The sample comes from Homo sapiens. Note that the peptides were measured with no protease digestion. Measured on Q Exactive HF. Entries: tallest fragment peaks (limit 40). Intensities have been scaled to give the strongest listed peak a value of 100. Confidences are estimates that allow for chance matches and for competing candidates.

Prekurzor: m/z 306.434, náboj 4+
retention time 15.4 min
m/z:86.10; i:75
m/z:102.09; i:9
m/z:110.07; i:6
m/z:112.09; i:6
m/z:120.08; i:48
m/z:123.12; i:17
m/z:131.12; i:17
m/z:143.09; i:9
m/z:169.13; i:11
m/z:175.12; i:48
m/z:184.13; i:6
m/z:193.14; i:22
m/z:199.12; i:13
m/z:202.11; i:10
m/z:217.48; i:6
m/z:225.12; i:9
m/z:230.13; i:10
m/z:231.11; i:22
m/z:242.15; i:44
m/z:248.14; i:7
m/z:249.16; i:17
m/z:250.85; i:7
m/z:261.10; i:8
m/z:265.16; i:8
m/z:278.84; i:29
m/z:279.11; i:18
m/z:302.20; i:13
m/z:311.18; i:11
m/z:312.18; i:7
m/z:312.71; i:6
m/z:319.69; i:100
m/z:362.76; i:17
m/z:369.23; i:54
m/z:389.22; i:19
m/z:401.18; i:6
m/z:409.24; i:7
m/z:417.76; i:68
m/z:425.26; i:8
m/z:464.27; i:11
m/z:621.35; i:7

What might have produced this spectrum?
- LQFPVGRIHR - 99%

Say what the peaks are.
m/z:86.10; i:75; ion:imm. L/I
m/z:102.09; i:9; ion:?
m/z:110.07; i:6; ion:imm. H
m/z:112.09; i:6; ion:imm. R-NH3
m/z:120.08; i:48; ion:imm. F
m/z:123.12; i:17; ion:?
m/z:131.12; i:17; ion:?
m/z:143.09; i:9; ion:?
m/z:169.13; i:11; ion:?
m/z:175.12; i:48; ion:y1
m/z:184.13; i:6; ion:?
m/z:193.14; i:22; ion:?
m/z:199.12; i:13; ion:?
m/z:202.11; i:10; ion:?
m/z:217.48; i:6; ion:?
m/z:225.12; i:9; ion:b2-NH3
m/z:230.13; i:10; ion:?
m/z:231.11; i:22; ion:?
m/z:242.15; i:44; ion:b2
m/z:248.14; i:7; ion:?
m/z:249.16; i:17; ion:?
m/z:250.85; i:7; ion:?
m/z:261.10; i:8; ion:?
m/z:265.16; i:8; ion:?
m/z:278.84; i:29; ion:y7^3
m/z:279.11; i:18; ion:?
m/z:302.20; i:13; ion:?
m/z:311.18; i:11; ion:y5-NH3^2
m/z:312.18; i:7; ion:y2
m/z:312.71; i:6; ion:?
m/z:319.69; i:100; ion:y5^2
m/z:362.76; i:17; ion:?
m/z:369.23; i:54; ion:y6^2
m/z:389.22; i:19; ion:b3
m/z:401.18; i:6; ion:?
m/z:409.24; i:7; ion:y7-NH3^2
m/z:417.76; i:68; ion:y7^2
m/z:425.26; i:8; ion:y3
m/z:464.27; i:11; ion:int GRIH
m/z:621.35; i:7; ion:y5-NH3

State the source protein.
Histone H2A type 1-A (H2AC1, Q96QV6), residues 24 to 33; the same sequence is also encoded elsewhere (other genes: 2).

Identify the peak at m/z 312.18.
The peak at m/z 312.18 is assigned to y2, which represents the last 2 residues (HR), charge 1+.